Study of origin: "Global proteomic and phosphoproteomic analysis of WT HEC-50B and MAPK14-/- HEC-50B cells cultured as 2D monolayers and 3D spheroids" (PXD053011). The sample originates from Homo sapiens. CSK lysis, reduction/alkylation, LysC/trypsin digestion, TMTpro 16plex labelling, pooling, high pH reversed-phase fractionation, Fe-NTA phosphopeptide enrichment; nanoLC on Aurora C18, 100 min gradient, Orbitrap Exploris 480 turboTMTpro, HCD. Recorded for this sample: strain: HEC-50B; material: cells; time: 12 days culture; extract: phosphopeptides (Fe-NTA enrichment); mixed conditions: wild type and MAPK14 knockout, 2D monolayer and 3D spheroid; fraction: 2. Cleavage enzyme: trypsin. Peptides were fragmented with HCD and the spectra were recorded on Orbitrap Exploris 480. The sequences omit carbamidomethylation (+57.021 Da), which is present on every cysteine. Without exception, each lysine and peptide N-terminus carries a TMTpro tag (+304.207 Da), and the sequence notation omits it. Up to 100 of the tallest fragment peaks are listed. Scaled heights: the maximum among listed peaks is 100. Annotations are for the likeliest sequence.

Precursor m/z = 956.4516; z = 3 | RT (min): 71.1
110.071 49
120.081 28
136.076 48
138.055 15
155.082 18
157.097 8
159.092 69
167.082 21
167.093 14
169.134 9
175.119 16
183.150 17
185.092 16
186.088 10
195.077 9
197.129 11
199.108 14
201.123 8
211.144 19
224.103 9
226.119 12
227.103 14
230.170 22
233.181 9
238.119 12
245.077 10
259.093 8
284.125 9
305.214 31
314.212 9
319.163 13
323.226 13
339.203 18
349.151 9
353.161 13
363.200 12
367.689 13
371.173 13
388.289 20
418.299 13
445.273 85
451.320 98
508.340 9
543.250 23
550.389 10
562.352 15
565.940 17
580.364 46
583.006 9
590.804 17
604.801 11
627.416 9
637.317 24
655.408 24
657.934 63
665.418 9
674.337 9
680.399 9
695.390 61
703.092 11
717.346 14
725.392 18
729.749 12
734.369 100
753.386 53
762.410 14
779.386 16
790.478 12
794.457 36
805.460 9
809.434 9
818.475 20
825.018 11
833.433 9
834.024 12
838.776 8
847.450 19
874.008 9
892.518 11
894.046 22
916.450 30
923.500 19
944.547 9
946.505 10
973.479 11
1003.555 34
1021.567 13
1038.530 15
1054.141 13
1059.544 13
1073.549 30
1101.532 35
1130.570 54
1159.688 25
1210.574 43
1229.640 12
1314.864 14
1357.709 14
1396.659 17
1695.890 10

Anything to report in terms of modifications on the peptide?
Yes, the peptide bears phosphorylation on T2.

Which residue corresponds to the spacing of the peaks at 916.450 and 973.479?
For a gap of 57.029, the match is glycine (G), with residue mass 57.021.

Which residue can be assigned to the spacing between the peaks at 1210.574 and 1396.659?
With a residue mass of 186.079, tryptophan (W) matches the gap of 186.085.

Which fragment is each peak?
y1	451.320
y2	580.364
y3	695.390
y4	794.457
y5	923.500
y6	1038.530
y8	1210.574
y9	1396.659
b2	543.250
b4	753.386
b5	916.450
b6	973.479
b7	1101.532
y2-H2O	562.352
b2-H3PO4	445.273
b4-H3PO4	655.408
b5-H3PO4	818.475
b7-H3PO4	1003.555
a4	725.392
int. YGQ	349.151
int. PSW-H2O	353.161
int. PSW	371.173
immonium Y	136.076
immonium W	159.092
whole tag	305.214

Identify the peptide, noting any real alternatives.
GT(+79.97)PLYGQPSWWGDDEVDEK (high, 99%)

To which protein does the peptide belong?
Centrosomal protein of 170 kDa (CEP170, Q5SW79), residues 173 to 191.

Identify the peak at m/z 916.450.
The ion observed at m/z 916.450 is b5. It represents the first 5 residues (GTPLY), charge 1+.

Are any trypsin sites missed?
Count: 0.

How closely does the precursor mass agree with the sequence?
Taking 956.4522 as the calculated m/z, the error equals -0.6 ppm.